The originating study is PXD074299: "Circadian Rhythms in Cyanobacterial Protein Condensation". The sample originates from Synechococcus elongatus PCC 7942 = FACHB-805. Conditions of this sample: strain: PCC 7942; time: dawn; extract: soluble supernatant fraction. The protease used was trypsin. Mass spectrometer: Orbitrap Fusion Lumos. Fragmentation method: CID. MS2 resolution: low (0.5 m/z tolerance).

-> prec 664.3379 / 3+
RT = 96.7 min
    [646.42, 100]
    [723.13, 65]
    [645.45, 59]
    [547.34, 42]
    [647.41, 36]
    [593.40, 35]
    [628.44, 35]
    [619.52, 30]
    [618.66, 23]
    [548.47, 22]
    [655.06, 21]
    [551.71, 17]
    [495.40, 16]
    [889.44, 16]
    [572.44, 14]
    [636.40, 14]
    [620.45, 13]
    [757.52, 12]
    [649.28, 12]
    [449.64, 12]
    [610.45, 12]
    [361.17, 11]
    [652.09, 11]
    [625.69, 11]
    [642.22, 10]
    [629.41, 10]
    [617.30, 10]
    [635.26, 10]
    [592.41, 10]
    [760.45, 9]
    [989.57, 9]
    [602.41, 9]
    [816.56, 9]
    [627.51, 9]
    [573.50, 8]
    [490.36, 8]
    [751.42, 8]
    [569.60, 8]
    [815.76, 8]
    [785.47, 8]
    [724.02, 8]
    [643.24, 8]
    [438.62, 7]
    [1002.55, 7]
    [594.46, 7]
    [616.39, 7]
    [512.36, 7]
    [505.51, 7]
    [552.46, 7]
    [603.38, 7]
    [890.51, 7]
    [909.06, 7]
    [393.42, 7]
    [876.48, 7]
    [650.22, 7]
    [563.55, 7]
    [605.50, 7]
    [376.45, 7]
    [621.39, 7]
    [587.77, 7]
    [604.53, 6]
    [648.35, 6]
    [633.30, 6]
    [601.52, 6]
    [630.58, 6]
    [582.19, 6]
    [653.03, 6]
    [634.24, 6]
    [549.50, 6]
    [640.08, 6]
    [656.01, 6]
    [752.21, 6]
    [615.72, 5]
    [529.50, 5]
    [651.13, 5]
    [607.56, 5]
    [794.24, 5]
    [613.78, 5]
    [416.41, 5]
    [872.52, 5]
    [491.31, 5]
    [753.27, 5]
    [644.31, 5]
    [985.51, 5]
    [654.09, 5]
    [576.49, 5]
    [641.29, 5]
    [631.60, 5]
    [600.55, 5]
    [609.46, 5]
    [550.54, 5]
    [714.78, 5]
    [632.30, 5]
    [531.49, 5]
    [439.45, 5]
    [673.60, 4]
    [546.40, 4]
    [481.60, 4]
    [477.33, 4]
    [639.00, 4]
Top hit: [TMT6plex]-SVWNC[Carbamidomethyl]LLENVGEWR (prob. 99%)
Elemental formula: C86[13C]4H136N23[15N]O25S
Calculated monoisotopic mass: 1989.9934 Da
Mass error: -0.8 ppm
Share of listed intensity explained: 32%
Bonds covered: 10 of 13
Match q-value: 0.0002
Organism: Synechococcus elongatus
Fragment assignments: {"y2": 361.17, "y3": 490.36, "y4": 547.34, "y5": 646.42, "y6": 760.45, "y7": 889.44, "y8": 1002.55, "b2": 416.41, "b3": 602.41, "b5": 876.48, "b6": 989.57, "b7^2": 551.71, "b10^2": 723.13, "b11^2": 751.42, "y5 isotope": 647.41, "y7 isotope": 890.51}